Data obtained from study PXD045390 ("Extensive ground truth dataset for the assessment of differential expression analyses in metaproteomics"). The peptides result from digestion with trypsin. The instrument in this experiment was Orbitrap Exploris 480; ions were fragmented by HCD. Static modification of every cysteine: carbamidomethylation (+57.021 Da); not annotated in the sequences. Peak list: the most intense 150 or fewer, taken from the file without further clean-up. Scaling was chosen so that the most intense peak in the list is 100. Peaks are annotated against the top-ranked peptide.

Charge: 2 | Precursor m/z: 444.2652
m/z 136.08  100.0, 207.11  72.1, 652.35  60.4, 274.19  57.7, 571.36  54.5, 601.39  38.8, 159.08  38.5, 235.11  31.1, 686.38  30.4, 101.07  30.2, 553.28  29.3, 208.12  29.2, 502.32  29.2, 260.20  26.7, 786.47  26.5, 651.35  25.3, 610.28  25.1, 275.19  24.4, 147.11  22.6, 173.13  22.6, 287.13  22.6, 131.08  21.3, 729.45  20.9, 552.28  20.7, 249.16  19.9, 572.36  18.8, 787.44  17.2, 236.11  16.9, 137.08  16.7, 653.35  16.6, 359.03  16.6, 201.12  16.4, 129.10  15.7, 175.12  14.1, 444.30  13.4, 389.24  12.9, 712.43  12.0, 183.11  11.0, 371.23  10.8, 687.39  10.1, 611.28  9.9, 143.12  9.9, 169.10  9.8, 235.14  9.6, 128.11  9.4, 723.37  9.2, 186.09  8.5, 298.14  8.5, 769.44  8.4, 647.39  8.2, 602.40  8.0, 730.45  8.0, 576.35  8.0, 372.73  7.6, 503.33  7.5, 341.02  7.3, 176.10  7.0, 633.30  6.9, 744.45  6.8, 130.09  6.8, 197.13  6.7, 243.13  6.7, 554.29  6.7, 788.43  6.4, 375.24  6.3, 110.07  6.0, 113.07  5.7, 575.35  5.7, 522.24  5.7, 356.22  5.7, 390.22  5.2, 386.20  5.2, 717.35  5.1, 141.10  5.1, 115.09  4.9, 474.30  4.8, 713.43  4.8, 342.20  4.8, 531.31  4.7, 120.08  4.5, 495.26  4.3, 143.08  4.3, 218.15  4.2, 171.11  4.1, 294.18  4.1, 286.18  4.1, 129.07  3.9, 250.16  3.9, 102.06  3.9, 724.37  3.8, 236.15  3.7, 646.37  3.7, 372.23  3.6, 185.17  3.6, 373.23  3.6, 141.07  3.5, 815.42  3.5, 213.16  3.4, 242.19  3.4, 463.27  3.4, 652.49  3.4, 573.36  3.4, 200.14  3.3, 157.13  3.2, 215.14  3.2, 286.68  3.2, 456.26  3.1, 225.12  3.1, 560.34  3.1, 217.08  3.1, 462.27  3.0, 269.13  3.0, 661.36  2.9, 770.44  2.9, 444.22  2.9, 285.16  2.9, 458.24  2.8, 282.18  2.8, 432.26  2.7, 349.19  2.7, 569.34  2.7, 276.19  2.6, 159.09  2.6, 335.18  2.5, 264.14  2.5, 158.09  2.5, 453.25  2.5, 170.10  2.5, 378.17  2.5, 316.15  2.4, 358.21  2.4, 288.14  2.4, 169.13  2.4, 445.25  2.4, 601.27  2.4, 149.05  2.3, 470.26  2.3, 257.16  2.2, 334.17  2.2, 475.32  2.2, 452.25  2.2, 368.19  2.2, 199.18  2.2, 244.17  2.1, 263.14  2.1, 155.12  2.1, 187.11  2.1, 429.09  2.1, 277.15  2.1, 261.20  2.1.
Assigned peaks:
147.11	y1
260.20	y2
389.24	y3
502.32	y4
601.39	y5
729.45	y6
786.47	y7
159.08	b2
287.13	b3
386.20	b4
129.10	y1-H2O
130.09	y1-NH3
242.19	y2-H2O
371.23	y3-H2O
712.43	y6-NH3
356.22	y6-H2O 2+
769.44	y7-NH3
141.07	b2-H2O
269.13	b3-H2O
368.19	b4-H2O
131.08	a2
358.21	a4
285.16	internal GQV
342.20	internal VIE
470.26	internal QVIE
101.07	Imm-Q
102.06	Imm-E
261.20	y2 isotope
288.14	b3 isotope
503.33	y4 isotope
713.43	y6-NH3 isotope
730.45	y6 isotope
770.44	y7-NH3 isotope
Suggested sequence: TGQVIELK, 99%
Precursor mass error: +3.9 ppm | Intensity explained: 26% | Bond coverage: 7 of 7 | Observed mass: 886.516 Da | Order taken from the database: none
Probably mixed in: VTDPVSIR [z=2] - y1 175.12, b2 201.12, b3 316.15, y3 375.24, y4 474.30, y5 571.36, y6 686.38